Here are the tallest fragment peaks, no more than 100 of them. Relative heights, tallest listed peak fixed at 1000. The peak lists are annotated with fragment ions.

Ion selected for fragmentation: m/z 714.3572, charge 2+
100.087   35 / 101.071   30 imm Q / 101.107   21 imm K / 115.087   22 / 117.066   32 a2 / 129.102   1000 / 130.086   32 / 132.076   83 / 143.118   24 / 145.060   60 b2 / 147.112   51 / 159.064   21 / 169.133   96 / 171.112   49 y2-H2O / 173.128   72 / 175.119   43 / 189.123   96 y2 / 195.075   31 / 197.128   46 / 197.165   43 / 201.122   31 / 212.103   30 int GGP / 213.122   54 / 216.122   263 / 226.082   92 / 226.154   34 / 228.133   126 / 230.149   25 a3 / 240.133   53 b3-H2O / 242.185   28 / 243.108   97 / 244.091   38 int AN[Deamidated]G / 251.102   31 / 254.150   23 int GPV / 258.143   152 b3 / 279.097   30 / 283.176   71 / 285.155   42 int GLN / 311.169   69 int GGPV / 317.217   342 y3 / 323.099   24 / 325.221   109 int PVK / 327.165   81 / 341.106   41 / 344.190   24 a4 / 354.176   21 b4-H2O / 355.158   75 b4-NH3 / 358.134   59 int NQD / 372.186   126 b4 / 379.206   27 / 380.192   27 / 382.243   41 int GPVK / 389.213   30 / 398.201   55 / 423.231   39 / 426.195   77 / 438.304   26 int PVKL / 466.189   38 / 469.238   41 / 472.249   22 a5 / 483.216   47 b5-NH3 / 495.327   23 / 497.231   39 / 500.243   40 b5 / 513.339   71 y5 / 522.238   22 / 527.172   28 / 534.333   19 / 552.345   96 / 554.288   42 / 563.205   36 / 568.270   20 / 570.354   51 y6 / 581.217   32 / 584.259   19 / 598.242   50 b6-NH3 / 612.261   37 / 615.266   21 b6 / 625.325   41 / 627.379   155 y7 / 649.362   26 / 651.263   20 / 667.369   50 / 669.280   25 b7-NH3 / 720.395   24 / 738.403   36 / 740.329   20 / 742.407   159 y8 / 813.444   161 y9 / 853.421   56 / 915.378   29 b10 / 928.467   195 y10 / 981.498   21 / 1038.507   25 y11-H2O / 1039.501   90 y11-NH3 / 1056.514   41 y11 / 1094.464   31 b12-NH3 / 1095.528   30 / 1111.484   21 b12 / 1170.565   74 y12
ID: SGLNQDAN[Deamidated]GGPVKLG
Confidence in the match: 99%
Close rivals: nothing close
Theoretical neutral mass: 1426.7052 Da
Explained intensity: 44%
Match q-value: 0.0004
Organism: Nitrospira moscoviensis
Order taken from the database: S1-G2, P11-V12, L14-G15

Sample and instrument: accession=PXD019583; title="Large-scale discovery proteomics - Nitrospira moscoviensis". The sample is from Nitrospira moscoviensis. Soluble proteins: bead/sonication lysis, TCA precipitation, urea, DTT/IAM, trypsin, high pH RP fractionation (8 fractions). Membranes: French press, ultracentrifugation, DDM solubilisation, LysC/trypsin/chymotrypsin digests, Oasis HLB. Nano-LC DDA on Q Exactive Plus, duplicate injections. Sample conditions: run type: fraction series; strain: M-1; genome: NZ_CP011801.1; material: cells; medium: NOB mineral salts medium with nitrite; setting: membrane bioreactor, steady state; extract: soluble protein fraction, high pH reversed-phase fractionated; fraction: high pH fraction 2. Enzyme used for proteolysis: trypsin.